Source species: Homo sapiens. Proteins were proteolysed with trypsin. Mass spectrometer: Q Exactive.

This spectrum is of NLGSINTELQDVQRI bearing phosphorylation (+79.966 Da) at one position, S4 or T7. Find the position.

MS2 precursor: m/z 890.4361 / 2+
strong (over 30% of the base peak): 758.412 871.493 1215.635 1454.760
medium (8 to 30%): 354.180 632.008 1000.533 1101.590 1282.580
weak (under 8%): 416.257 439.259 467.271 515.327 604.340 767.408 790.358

The modification is on S4: NLGS[Phospho]INTELQDVQRI. y9 at 1101.590 and y10 at 1215.635: consistent with S4, not with T7.

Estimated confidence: 99%
Peak annotations:
416.257: y3
515.327: y4
758.412: y6
871.493: y7
1000.533: y8
1101.590: y9
1215.635: y10
1454.760: y13-H3PO4
354.180: b4-H3PO4